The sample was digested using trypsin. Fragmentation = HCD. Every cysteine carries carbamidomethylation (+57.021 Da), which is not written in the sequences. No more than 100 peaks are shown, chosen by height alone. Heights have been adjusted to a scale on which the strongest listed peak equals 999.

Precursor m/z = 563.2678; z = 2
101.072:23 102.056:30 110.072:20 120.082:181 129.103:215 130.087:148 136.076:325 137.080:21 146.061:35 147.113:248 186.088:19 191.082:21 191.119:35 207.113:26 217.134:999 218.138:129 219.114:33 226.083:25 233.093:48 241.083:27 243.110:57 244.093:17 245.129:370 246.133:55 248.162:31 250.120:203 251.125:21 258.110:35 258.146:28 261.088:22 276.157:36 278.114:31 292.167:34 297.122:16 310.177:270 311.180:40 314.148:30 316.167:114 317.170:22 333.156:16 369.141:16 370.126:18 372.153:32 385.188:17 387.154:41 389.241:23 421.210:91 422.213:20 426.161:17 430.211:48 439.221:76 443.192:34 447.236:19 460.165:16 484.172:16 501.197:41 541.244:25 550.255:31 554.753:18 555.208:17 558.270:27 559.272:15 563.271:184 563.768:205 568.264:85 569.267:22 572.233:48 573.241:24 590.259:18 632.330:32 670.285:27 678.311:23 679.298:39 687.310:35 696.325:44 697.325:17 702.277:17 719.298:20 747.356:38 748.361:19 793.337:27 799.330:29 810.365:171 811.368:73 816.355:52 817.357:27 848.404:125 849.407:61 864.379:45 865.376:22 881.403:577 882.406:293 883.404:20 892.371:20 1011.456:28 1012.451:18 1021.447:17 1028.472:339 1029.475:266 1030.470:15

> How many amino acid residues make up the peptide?
It contains 9 residues.

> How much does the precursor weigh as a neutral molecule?
The calculation (m/z − 1.00728) × 2 returns 1124.521 Da.

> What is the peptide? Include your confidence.
PFANQEEYK [secure, 99%]

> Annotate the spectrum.
y1 +K 147.113, y2 +Y 310.177, y3 +E 439.221, y4 +E 568.264, y5 +Q 696.325, y6 +N 810.365, y7 +A 881.403, y8 +F 1028.472, b2 +PF 245.129, b3 +A 316.167, b4 +N 430.211, b5 +Q 558.270, b6 +E 687.310, b7 +E 816.355, y1-H2O 129.103, y1-NH3 130.087, y2-H2O 292.167, y3-H2O 421.210, y4-H2O 550.255, y5-H2O 678.311, y5-NH3 679.298, y6-NH3 793.337, y7-NH3 864.379, b5-NH3 541.244, b6-NH3 670.285, b7-NH3 799.330, a2 217.134, precursor-NH3^2 554.753, AN internal 186.088, FA-CO internal 191.119, FA internal 219.114, NQ internal 243.110, QE internal 258.110, ANQ internal 314.148, FAN internal 333.156, QEE-H2O internal 369.141, NQE internal 372.153, QEE internal 387.154, ANQE internal 443.192, NQEE internal 501.197, Q immonium 101.072, E immonium 102.056, F immonium 120.082, Y immonium 136.076, Y immonium isotope 137.080, a2 isotope 218.138, b2 isotope 246.133, y2 isotope 311.180, b3 isotope 317.170, y3-H2O isotope 422.213, b5 isotope 559.272, y4 isotope 569.267, y5 isotope 697.325, y6 isotope 811.368, b7 isotope 817.357, y7-NH3 isotope 865.376, y7 isotope 882.406, y7 2nd isotope 883.404, y8 isotope 1029.475, y8 2nd isotope 1030.470